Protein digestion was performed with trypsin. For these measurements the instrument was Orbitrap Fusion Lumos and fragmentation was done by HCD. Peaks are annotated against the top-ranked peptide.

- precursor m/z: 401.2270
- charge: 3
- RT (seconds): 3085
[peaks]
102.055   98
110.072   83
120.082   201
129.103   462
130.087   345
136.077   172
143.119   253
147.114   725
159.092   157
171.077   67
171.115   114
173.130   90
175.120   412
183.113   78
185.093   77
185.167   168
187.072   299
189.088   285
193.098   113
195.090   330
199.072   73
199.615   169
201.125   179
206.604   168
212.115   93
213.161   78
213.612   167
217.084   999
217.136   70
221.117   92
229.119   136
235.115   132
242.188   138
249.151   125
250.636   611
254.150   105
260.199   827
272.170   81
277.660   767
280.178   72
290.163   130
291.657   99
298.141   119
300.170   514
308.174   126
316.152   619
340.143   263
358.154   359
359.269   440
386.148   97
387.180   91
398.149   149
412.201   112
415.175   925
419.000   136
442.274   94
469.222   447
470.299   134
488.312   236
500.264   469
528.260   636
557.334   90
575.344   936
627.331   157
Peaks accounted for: 147.114 y(1) +K, 260.199 y(2) +L, 359.269 y(3) +V, 488.312 y(4) +E, 575.344 y(5) +S, 358.154 b(3) +GYH, 415.175 b(4) +G, 528.260 b(5) +L, 627.331 b(6) +V, 129.103 y(1)-H2O, 130.087 y(1)-NH3, 242.188 y(2)-H2O, 470.299 y(4)-H2O, 557.334 y(5)-H2O, 340.143 b(3)-H2O, 193.098 a(2), 387.180 a(4), 500.264 a(5), 298.141 int(VSE-H2O), 308.174 int(HGL), 316.152 int(VSE), 102.055 imm(E), 110.072 imm(H), 136.077 imm(Y)
First choice: GYHGLVSEVLK (almost certain)
Monoisotopic mass: 1200.6503 Da
Mass error: +7.4 ppm
Share of listed intensity explained: 50%
Cleavages seen: 8 of 10
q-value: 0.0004
Residues whose order the peaks leave open: G1-H3